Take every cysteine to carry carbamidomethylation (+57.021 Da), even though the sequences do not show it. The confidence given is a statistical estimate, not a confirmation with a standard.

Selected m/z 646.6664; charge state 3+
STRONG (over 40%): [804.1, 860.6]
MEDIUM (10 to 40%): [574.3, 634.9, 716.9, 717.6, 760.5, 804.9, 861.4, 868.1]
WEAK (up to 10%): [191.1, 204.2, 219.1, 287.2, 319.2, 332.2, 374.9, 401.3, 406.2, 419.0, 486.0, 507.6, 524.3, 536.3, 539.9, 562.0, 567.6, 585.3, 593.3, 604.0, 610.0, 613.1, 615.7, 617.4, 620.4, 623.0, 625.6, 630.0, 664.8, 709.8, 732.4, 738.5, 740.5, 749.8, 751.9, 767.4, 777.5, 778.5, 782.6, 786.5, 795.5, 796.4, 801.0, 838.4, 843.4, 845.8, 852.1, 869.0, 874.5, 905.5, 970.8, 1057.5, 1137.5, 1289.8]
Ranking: {"AFLSSPEHVNRPINGN[+0.9840]GK": "long shot", "AFLSSPEHVNRPIN[+0.9840]GNGK": "long shot", "AFLSSPEHVN[+0.9840]RPINGNGK": "long shot"}
Interpreted peaks, taking the likeliest candidate: 191.1 is a2; 204.2 is y2; 219.1 is b2; 319.2 is y3; 332.2 is b3; 401.3 is b4-H2O; 419.0 is b4; 486.0 is y9++; 574.3 is y16+++; 604.0 is y11++; 716.9 is y13++; 732.4 is b7; 760.5 is y14++; 804.1 is y15++; 860.6 is y16++; 868.1 is b16++

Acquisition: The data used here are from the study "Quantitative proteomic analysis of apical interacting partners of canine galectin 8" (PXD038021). Sampled organism(s): Canis lupus familiaris. Sample details: treatment: GST-galectin 8 pull-down; extract: apical biotinylation and two-step affinity purification. Digestion of the proteins employed trypsin. For these measurements the instrument was LTQ Orbitrap Elite and fragmentation was done by CID. The fragment scans are low resolution (about ±0.5 m/z).